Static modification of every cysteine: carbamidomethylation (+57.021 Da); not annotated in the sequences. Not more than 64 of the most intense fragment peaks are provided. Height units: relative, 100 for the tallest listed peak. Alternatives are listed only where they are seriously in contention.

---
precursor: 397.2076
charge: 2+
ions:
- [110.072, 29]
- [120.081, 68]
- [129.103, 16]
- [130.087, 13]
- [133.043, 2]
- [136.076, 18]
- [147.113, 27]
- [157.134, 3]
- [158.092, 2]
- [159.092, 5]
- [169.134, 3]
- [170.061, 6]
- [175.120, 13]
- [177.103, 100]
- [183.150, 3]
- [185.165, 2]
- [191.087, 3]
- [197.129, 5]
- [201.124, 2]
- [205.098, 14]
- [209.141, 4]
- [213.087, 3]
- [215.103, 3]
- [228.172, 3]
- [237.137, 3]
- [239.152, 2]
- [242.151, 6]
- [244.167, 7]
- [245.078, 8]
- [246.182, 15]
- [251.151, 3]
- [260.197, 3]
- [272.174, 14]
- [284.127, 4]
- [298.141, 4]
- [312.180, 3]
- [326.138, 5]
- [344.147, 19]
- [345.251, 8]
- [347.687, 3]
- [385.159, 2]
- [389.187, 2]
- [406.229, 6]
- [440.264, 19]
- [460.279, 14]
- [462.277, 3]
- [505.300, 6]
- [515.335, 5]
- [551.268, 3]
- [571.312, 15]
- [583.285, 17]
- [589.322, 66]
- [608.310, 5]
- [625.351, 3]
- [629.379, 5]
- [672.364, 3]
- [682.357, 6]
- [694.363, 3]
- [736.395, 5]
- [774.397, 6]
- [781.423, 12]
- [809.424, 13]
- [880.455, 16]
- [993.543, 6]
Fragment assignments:
120.081 → F immonium
129.103 → y1-H2O
130.087 → y1-NH3
147.113 → y1
177.103 → a2
205.098 → b2
215.103 → int(DV)
228.172 → y2-H2O
245.078 → int(ED)
246.182 → y2
326.138 → int(EDV-H2O)
344.147 → int(EDV)
345.251 → y3
460.279 → y4
571.312 → y5-H2O
589.322 → y5
736.395 → y6
Proposed peptide: GFEDVVK (0.99)
Elemental formula: C36H56N8O12; Monoisotopic mass: 792.4018 Da; Precursor mass error: -1.4 ppm; From protein: Xaa-Pro aminopeptidase (pepPI, A0ABY3Z1R9); Position in protein: 237-243; Measured neutral mass: 792.401 Da

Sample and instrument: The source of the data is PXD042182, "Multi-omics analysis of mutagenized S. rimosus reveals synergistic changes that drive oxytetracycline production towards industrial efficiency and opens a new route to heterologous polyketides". Organism of origin: Streptomyces rimosus subsp. rimosus. Sample details: material: cells. The digesting enzyme was trypsin. Measurements were performed with Q Exactive HF as the instrument. Peaks come from MaxQuant's processed lists, in which most multiply charged fragments are given as 1+.